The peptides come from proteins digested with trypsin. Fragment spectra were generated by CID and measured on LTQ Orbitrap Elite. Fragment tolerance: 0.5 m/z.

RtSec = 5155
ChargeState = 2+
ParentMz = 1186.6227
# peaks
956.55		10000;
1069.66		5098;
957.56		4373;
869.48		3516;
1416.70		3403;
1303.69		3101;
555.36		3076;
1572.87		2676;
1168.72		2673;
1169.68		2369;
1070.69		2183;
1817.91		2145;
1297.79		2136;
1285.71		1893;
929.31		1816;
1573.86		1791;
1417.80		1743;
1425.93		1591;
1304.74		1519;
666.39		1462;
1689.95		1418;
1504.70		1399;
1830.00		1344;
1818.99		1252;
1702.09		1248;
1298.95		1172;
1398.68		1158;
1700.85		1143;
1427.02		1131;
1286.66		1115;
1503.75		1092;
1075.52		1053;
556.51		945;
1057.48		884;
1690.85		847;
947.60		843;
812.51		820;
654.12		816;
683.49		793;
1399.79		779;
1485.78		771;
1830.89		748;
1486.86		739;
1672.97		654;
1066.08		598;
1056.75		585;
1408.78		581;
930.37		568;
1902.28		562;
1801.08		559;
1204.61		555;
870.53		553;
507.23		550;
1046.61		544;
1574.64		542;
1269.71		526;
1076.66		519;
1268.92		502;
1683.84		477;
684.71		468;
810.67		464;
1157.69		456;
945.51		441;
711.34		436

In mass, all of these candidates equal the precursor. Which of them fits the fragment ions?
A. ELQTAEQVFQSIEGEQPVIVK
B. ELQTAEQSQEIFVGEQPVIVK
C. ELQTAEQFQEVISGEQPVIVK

C (ELQTAEQFQEVISGEQPVIVK). Matched b and y ions stand at 12 for A, 11 for B and 20 for C.

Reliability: confident, 99%
Assigned peaks: y5 (555.36); y6 (683.49); y7 (812.51); y8 (869.48); y9 (956.55); y10 (1069.66); y11 (1168.72); y12 (1297.79); y13 (1425.93); y14 (1572.87); y15 (1700.85); y16 (1830.00); b8 (947.60); b9 (1075.52); b10 (1204.61); b11 (1303.69); b12 (1416.70); b13 (1503.75); b15 (1689.95); b16 (1817.91); y6-NH3 (666.39); y13-NH3 (1408.78); y15-NH3 (1683.84); y19-H2O^2+ (1056.75); b9-H2O (1057.48); b11-H2O (1285.71); b12-H2O (1398.68); b13-H2O (1485.78); y5 M+1 (556.51); y8 M+1 (870.53); y9 M+1 (957.56); y10 M+1 (1070.69); b9 M+1 (1076.66); y11 M+1 (1169.68); y12 M+1 (1298.95); b11 M+1 (1304.74); b12 M+1 (1417.80); y13 M+1 (1427.02); y14 M+1 (1573.86); b15 M+1 (1690.85); b16 M+1 (1818.99); y16 M+1 (1830.89)